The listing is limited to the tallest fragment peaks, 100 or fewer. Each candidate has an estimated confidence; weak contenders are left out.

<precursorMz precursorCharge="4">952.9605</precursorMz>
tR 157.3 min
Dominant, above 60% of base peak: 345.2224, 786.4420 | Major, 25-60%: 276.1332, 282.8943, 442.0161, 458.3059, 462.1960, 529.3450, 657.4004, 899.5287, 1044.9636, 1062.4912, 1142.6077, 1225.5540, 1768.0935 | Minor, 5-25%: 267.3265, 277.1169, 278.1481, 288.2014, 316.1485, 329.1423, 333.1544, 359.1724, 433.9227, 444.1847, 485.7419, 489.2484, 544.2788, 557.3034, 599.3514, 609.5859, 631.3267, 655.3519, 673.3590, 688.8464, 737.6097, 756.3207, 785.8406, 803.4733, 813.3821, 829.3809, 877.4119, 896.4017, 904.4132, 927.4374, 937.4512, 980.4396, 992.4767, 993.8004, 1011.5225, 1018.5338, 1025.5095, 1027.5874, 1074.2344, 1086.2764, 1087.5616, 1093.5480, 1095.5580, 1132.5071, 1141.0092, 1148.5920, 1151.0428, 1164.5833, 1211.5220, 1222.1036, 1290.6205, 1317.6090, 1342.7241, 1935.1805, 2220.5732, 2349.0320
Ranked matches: {"QGFEPPTFTGWFLGWNHDYWTVDQLEQAIGRL": "confident, 99%"}
Modifications: none
Elemental formula: C180H246N44O49
Error: +0.5 ppm
Share of listed intensity explained: 43%
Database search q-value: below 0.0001
Protein: Gelsolin (GSN, A0A671U3D8)
Residues: 753-784
Taxon: Sparus aurata
Order not shown by the fragments: Q1-F3, P5-F8, T9-G10, W11-L13, G14-Y19, T21-V22, R31-L32
Peaks accounted for: 277.1169: FE internal, 288.2014: y2, 316.1485: TVD internal, 329.1423: EQA internal, 333.1544: b3, 345.2224: y3, 444.1847: b4-H2O, 458.3059: y4, 462.1960: b4, 529.3450: y5, 657.4004: y6, 786.4420: y7, 899.5287: y8, 904.4132: b8, 1027.5874: y9, 1062.4912: b10, 1141.0092: b19++, 1142.6077: y10, 1151.0428: y19++, 1342.7241: y12

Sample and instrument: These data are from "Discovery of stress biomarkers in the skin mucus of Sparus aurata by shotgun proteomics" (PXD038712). The sample derives from Sparus aurata. The digesting enzyme was trypsin. Spectra were acquired on Q Exactive.